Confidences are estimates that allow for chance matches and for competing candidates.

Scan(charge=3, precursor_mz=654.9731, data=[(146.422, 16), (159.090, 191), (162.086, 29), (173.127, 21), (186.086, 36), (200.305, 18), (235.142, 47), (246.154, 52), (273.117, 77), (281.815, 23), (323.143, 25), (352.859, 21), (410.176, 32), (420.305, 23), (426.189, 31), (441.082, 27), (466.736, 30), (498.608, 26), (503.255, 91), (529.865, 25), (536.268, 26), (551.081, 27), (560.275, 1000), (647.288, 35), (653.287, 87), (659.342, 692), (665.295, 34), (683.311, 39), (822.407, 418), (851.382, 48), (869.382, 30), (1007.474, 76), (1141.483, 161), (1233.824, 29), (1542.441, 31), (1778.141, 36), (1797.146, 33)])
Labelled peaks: 159.09 imm(W); 186.09 b2; 246.15 y2; 273.12 int SGQ; 323.14 b3; 410.18 b4; 426.19 b8-H2O^2; 466.74 y9-H2O^2; 503.26 y5; 560.28 y6; 659.34 y7; 665.30 b7-H2O; 683.31 b7; 822.41 y8; 851.38 b8-H2O; 869.38 b8; 1007.47 y10; 1141.48 b11
Peptide call: NAHSATTWSGQYVGGAEAR
Probability: 0.99
Formula: C83H123N27O29
Precursor error: -0.3 ppm
Share of listed intensity explained: 84%
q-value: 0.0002
Protein's organism: Streptomyces avidinii
Observed mass: 1961.897 Da

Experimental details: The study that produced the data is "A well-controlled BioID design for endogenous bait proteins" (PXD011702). Species sampled: Homo sapiens. The peptides result from digestion with trypsin. The instrument used was Q Exactive. Multiply charged fragments may be listed at their singly charged m/z, since the data were charge-deconvoluted.